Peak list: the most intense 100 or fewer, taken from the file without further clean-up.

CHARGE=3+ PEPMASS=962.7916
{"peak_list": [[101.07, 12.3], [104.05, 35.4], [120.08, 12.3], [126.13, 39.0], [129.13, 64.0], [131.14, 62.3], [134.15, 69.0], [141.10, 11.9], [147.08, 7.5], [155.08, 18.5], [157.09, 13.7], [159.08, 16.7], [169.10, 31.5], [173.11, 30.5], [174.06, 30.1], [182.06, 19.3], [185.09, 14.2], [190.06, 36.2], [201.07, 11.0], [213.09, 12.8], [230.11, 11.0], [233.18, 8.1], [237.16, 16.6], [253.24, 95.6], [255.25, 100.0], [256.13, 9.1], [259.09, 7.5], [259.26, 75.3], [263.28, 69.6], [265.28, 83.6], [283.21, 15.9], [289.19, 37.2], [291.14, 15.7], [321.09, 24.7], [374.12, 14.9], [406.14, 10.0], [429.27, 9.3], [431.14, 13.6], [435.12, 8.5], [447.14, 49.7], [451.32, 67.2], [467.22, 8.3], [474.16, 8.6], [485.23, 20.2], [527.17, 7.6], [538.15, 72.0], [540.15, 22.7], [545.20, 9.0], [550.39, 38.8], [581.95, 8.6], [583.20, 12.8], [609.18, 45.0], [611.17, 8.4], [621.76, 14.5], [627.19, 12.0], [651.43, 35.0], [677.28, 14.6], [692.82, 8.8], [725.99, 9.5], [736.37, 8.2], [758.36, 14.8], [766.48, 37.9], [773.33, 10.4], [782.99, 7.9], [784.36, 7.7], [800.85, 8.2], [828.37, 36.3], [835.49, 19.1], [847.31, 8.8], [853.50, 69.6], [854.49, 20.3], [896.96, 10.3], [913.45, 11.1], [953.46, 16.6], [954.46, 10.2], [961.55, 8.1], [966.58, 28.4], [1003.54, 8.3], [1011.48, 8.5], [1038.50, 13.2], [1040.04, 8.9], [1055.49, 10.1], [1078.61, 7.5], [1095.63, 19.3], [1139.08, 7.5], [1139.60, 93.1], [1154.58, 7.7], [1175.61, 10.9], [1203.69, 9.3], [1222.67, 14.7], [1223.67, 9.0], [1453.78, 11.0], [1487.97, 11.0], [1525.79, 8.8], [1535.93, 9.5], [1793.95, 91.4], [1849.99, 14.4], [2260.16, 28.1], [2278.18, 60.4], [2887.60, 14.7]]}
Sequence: (+42.01)-MM(+15.99)C(+57.02)GAPSATQPATAETQEISDTVK(+304.21)
Estimated probability: 90%
Runners-up: (+42.01)-M(+15.99)MC(+57.02)GAPSATQPATAETQEISDTVK(+304.21) (10%)
Mods: acetylation on the N-terminus, oxidation on M2, carbamidomethylation on C3 and a TMTpro tag on K24
Elemental formula: C112[13C]7H197N29[15N]2O45S3
Calculated mass: 2885.3418 Da
Precursor error: +3.9 ppm
Backbone bonds with an ion: 13 of 23
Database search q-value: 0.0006
Protein match: Cystatin-B (Cstb, G3IKQ6)
Residues: 1-24
Species: Cricetulus griseus
Order taken from the database: C3-G4, P6-Q10, P11-A14, E15-Q17
Fragment assignments, taking the likeliest candidate: 104.05 immonium M, 126.13 reporter ion, 129.13 reporter ion, 131.14 reporter ion, 134.15 reporter ion, 174.06 b1, 256.13 internal-APS, 321.09 b2, 451.32 y1, 538.15 b4, 550.39 y2, 609.18 b5, 651.43 y3, 766.48 y4, 835.49 y5-18, 853.50 y5, 854.49 y5 isotope, 966.58 y6, 1078.61 y7-17, 1095.63 y7, 1139.60 y19^2+, 1453.78 y10, 1793.95 y14, 2260.16 y19-18, 2278.18 y19

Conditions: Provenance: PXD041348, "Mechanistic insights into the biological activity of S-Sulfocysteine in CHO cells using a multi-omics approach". Sample origin: Cricetulus griseus. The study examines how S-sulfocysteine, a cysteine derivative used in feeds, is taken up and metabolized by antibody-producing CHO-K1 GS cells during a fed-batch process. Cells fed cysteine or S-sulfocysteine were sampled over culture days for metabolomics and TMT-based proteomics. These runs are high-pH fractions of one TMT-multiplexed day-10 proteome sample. Sample details: run type: fraction series; strain: CHO-K1 GS; material: cells; extract: tryptic peptides, high pH reversed-phase fraction; fraction: fraction 1. The protein sample was treated with trypsin for digestion. For these measurements the instrument was timsTOF Pro.